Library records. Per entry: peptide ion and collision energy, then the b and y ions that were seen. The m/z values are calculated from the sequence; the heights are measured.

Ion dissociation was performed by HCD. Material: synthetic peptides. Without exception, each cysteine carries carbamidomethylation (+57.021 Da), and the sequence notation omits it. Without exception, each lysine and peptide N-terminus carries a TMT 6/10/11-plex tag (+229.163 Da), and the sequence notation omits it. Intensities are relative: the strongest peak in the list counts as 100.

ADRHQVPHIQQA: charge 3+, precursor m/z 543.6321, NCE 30
218.114	10	y2
286.671	2	b3 2+
346.172	4	y3
416.234	2	b2
419.230	5	b5 2+
468.764	15	b6 2+
517.291	6	b7 2+
529.281	2	y9 2+
572.335	11	b3
585.820	100	b8 2+
642.362	40	b9 2+
693.368	3	y6
706.391	35	b10 2+
936.521	5	b6

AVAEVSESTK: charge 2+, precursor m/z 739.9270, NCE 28
301.207	76	b1
376.276	41	y1
400.276	98	b2
471.313	51	b3
477.323	24	y2
564.355	63	y3
600.355	82	b4
693.398	25	y4
699.424	78	b5
780.430	100	y5
786.456	19	b6
879.498	52	y6
915.498	35	b7
1002.531	14	b8
1008.541	34	y7
1079.578	65	y8
1103.578	8	b9
1178.647	36	y9

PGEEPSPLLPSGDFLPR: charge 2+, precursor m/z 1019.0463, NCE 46
175.119	53	y1
272.172	65	y2
384.244	42	b2
385.256	19	y3
513.287	87	b3
532.324	100	y4
642.330	68	b4
647.351	4	y5
704.373	4	y6
739.382	7	b5
791.405	2	y7
826.414	31	b6
827.428	10	y15 2+
888.457	12	y8
923.467	2	b7
1001.541	3	y9
1036.551	11	b8
1149.635	3	b9
1211.678	3	y11
1395.763	5	y13

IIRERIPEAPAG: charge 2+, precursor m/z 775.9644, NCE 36
244.129	78	y3
315.166	17	y4
343.254	23	b1
456.338	10	b2
505.837	6	b6 2+
541.262	21	y6
554.364	5	b7 2+
612.439	10	b3
618.885	100	b8 2+
654.404	24	b9 2+
702.930	11	b10 2+
738.448	12	b11 2+
741.482	14	b4
810.447	22	y8
897.583	10	b5
939.489	18	y9
1010.667	6	b6
1208.675	7	y11

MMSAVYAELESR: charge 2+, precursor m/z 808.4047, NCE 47
175.119	71	y1
262.151	100	y2
361.211	73	b1
391.194	8	y3
492.251	42	b2
504.278	26	y4
579.283	61	b3
633.320	5	y5
650.320	91	b4
704.357	5	y6
749.389	71	b5
867.421	7	y7
912.452	18	b6
966.489	5	y8
983.489	7	b7
1112.532	3	b8
1124.558	3	y10

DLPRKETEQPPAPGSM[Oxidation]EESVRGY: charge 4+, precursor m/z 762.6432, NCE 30
239.103	1	y2
345.197	6	b1
395.204	4	y3
399.917	3	b6 3+
476.613	11	b8 3+
493.716	2	y8 2+
494.272	3	y4
519.300	27	b9 3+
537.232	2	y9 2+
551.651	65	b10 3+
581.304	13	y5
584.002	31	b11 3+
599.371	2	b6 2+
607.681	100	b12 3+
614.269	74	y11 2+
640.031	3	b13 3+
659.039	11	b14 3+
688.049	8	b15 3+
710.347	12	y6
714.417	12	b8 2+
737.061	4	b16 3+
778.446	45	b9 2+
780.075	4	b17 3+
823.089	3	b18 3+
826.972	11	b10 2+
839.389	13	y7
875.499	9	b11 2+
901.792	2	y22 3+
911.017	70	b12 2+
986.425	4	y8
988.054	4	b14 2+
1073.457	2	y9
1130.478	6	y10
1227.531	14	y11
1298.568	2	y12
1395.621	2	y13

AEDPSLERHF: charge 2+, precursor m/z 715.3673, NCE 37
166.086	2	y1
301.207	5	b1
303.145	12	y2
430.250	8	b2
459.246	8	y3
545.277	86	b3
564.298	17	b8 2+
632.828	5	b9 2+
642.330	8	b4
729.362	8	b5
842.446	7	b6
885.458	100	y7
971.488	8	b7
1000.485	3	y8
1127.589	3	b8
1129.527	3	y9

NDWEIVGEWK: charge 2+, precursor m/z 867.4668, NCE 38
344.213	23	b1
376.276	40	y1
459.240	100	b2
562.355	41	y2
645.319	18	b3
691.398	9	y3
748.419	40	y4
774.362	60	b4
847.488	23	y5
887.446	31	b5
960.572	11	y6
986.514	15	b6
1043.536	6	b7
1089.614	5	y7
1172.578	8	b8
1275.693	6	y8
1390.720	1	y9

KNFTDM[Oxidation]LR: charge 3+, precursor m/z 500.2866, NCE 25
175.119	27	y1
288.203	4	y2
294.218	19	b1 2+
351.239	11	b2 2+
424.773	13	b3 2+
435.238	34	y3
475.297	6	b4 2+
532.811	100	b5 2+
550.265	1	y4
606.328	23	b6 2+
651.313	4	y5
662.870	21	b7 2+
798.381	2	y6
912.424	4	y7

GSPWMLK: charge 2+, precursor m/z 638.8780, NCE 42
287.192	59	b1
374.224	98	b2
376.276	100	y1
471.276	4	b3
489.360	68	y2
620.400	54	y3
657.356	61	b4
788.396	50	b5
806.480	16	y4
901.480	19	b6
903.532	42	y5
990.564	8	y6